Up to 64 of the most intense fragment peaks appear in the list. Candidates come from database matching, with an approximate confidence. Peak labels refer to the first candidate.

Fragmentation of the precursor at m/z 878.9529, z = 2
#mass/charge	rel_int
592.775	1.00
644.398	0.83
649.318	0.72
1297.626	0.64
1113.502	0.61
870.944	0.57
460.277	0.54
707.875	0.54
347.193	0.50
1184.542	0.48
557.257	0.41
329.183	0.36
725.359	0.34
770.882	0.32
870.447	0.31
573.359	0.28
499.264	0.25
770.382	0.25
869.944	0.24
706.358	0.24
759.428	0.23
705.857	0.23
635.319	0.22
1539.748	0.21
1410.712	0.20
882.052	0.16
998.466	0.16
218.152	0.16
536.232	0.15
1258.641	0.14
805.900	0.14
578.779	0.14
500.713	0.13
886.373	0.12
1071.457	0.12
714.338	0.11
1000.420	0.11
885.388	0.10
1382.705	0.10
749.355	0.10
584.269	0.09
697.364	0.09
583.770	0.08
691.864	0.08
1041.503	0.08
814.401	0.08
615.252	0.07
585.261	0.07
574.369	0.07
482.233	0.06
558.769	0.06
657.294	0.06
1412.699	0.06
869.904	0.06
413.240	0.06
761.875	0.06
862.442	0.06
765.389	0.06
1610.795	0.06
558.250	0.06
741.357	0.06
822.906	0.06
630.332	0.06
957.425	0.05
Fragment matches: 218.152 is y2, 329.183 is y3-H2O, 347.193 is y3, 413.240 is int LDAL, 460.277 is y4, 482.233 is b4-NH3, 499.264 is b4, 557.257 is b9^2, 573.359 is y5, 583.770 is b10-H2O^2, 584.269 is b10-NH3^2, 592.775 is b10^2, 644.398 is y6, 649.318 is b11^2, 697.364 is a6, 705.857 is b12^2, 706.358 is b12^2 iso1, 707.875 is y12^2, 725.359 is b6, 759.428 is y7, 761.875 is b13-NH3^2, 765.389 is y13^2, 770.382 is b13^2, 770.882 is b13^2 iso1, 805.900 is b14^2, 869.944 is precursor-H2O^2, 870.447 is precursor-NH3^2, 870.944 is precursor-NH3^2 iso1, 885.388 is b7, 998.466 is b8, 1113.502 is b9, 1184.542 is b10, 1258.641 is y11, 1297.626 is b11, 1410.712 is b12, 1539.748 is b13, 1610.795 is b14
Proposed sequence: INDRPEC(+57.02)LDALIEAK
Confidence in the match: high, 99%
PTMs: carbamidomethylation on C7
Molecular formula: C74H125N21O26S
Error: +5.0 ppm
Explained intensity: 82%
Cleavages seen: 12 of 14
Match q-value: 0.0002
Measured neutral mass: 1755.891 Da

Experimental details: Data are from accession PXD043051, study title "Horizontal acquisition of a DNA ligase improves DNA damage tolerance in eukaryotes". Organism of origin: Adineta vaga. The sample: material: whole animal soluble protein extract. Digested with trypsin. The experiment used timsTOF Pro as its mass spectrometer.